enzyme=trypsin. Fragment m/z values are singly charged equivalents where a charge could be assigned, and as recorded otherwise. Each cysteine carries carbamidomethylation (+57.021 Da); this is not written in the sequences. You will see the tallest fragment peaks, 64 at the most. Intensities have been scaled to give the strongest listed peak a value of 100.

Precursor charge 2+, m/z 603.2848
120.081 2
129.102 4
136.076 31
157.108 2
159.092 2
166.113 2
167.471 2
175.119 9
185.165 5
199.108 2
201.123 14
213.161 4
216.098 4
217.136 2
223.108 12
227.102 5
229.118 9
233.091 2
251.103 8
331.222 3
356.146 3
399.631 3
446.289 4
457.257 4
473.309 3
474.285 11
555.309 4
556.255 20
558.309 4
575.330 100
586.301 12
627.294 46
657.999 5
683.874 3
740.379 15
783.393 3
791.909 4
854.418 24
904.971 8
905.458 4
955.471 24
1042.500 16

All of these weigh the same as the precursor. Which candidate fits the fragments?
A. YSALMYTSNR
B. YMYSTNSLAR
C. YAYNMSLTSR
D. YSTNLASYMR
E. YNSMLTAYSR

Selected: D, YSTNLASYMR.

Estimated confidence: 99%
Peaks accounted for: 136.08 (immonium Y), 157.11 (y1-H2O), 175.12 (y1), 216.10 (int(TN)), 223.11 (a2), 233.09 (b2-H2O), 251.10 (b2), 556.26 (y4), 627.29 (y5), 740.38 (y6), 854.42 (y7), 955.47 (y8), 1042.50 (y9)